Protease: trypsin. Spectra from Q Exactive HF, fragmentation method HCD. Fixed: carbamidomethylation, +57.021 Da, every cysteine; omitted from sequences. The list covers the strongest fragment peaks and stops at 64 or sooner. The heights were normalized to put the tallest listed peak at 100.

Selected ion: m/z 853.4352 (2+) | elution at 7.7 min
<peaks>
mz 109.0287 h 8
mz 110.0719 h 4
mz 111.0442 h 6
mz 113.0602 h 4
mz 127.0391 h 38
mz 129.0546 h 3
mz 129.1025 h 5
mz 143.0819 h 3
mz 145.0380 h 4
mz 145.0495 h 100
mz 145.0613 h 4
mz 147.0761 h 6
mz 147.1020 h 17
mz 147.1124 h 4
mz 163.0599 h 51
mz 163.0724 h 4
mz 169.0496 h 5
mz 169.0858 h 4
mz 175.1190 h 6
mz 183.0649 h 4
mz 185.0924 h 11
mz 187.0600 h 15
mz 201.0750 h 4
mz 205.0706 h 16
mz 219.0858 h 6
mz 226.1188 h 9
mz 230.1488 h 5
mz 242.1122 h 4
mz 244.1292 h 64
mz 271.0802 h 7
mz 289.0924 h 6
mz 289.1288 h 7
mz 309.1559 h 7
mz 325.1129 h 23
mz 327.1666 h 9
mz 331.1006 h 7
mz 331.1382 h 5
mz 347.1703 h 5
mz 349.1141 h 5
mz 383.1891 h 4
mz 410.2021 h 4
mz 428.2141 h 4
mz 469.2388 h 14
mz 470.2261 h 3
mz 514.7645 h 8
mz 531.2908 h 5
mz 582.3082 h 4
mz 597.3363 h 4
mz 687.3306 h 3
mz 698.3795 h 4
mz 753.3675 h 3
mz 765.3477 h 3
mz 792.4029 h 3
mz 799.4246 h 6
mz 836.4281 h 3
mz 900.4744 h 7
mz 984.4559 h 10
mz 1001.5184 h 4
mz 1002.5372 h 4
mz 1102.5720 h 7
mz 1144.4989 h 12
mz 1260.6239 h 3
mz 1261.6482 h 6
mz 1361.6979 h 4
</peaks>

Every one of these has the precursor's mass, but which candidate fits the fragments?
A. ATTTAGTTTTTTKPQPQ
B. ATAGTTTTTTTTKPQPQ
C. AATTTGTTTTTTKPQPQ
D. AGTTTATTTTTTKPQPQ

(C)
b and y ions matched: 10 for A, 9 for B, 12 for C and 9 for D.

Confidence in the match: 99%
Marked peaks: 143.0819 is b2 | 147.0761 is y1 | 226.1188 is b3-H2O | 244.1292 is b3 | 327.1666 is b4-H2O | 428.2141 is b5-H2O | 469.2388 is y4 | 597.3363 is y5 | 687.3306 is b8-H2O | 698.3795 is y6 | 799.4246 is y7 | 900.4744 is y8 | 1001.5184 is y9 | 1102.5720 is y10 | 1260.6239 is y12 | 1361.6979 is y13